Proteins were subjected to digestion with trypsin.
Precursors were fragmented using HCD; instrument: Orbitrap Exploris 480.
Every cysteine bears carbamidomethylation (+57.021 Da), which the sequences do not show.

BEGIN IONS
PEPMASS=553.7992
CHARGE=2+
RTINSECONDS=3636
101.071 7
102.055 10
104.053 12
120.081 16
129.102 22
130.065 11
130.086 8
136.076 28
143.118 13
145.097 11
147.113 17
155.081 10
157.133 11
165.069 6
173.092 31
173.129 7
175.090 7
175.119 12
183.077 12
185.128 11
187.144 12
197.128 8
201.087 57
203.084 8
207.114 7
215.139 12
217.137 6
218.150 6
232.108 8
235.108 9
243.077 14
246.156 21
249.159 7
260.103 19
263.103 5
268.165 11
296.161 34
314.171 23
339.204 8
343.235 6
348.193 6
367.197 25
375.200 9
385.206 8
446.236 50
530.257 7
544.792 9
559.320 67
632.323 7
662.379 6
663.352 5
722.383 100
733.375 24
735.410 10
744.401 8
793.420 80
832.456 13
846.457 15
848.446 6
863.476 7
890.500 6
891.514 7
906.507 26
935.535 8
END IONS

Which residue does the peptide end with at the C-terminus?
Arginine, i.e. R.

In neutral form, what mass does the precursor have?
(m/z − 1.00728) × 2 = 1105.584 Da.

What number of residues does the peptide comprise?
A total of 10 residues.

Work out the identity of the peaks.
175.119 -> y1 +R; 246.156 -> y2 +A; 375.200 -> y3 +E; 446.236 -> y4 +A; 559.320 -> y5 +I; 722.383 -> y6 +Y; 793.420 -> y7 +A; 906.507 -> y8 +L; 201.087 -> b2 +EA; 314.171 -> b3 +L; 385.206 -> b4 +A; 183.077 -> b2-H2O; 296.161 -> b3-H2O; 367.197 -> b4-H2O; 530.257 -> b5-H2O; 102.055 -> a1; 173.092 -> a2; 544.792 -> precursor-H2O^2+; 157.133 -> int(AL-CO); 185.128 -> int(AL); 207.114 -> int(AY-CO); 235.108 -> int(AY); 348.193 -> int(LAY); 136.076 -> immonium Y

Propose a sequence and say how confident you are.
EALAYIAEAR (confidence 90%)

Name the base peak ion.
The m/z 722.383 peak is y6, meaning the last 6 residues (YIAEAR), charge 1+.

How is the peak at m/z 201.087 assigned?
The signal at m/z 201.087 is annotated b2: the first 2 residues (EA), charge 1+.